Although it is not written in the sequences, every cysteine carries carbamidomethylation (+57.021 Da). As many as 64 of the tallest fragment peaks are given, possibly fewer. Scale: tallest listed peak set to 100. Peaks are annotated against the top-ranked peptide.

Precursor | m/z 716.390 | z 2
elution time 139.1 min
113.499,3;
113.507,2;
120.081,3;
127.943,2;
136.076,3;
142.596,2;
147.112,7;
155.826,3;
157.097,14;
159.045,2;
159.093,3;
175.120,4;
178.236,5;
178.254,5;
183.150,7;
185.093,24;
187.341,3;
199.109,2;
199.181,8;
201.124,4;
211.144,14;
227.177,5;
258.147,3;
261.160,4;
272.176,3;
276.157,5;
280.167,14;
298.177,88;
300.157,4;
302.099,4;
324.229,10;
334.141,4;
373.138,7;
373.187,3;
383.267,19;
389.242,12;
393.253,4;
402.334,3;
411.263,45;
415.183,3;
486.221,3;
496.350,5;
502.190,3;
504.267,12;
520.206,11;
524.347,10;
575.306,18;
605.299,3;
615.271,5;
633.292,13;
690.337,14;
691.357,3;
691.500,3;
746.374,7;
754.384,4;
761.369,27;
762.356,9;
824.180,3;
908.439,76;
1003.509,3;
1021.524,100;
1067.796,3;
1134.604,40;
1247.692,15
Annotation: 147.11 is y1 +K | 276.16 is y2 +E | 389.24 is y3 +L | 504.27 is y4 +D | 575.31 is y5 +A | 690.34 is y6 +D | 761.37 is y7 +A | 908.44 is y8 +F | 1021.52 is y9 +I | 1134.60 is y10 +I | 1247.69 is y11 +L | 185.09 is b2 +SP | 298.18 is b3 +L | 411.26 is b4 +I | 524.35 is b5 +I | 258.15 is y2-H2O | 1003.51 is y9-H2O | 280.17 is b3-H2O | 393.25 is b4-H2O | 157.10 is a2 | 383.27 is a4 | 496.35 is a5 | 183.15 is int PL-CO | 199.18 is int LI-CO | 211.14 is int PL | 227.18 is int LI | 261.16 is int IF | 300.16 is int ADL | 302.10 is int DAD | 324.23 is int PLI | 334.14 is int FAD | 373.14 is int ADAD | 415.18 is int DADL | 120.08 is imm F
Hits:
- SPLIIFADADLEK - very strong
PTMs: none
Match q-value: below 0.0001
Protein: 10-formyltetrahydrofolate dehydrogenase (alh-3, G5ECV9)
Location: 684-696
Observed mass: 1430.765 Da

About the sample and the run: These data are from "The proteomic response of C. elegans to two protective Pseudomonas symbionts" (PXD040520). Sample: Caenorhabditis elegans. The sample: material: whole body; genotype: wild type; treatment: Pseudomonas lurida MYb11; time: 12 h post L4 (young adult); medium: peptone-free medium plates. Protein digestion was performed with trypsin. Mass spectrometer Orbitrap Fusion Lumos, fragmentation HCD.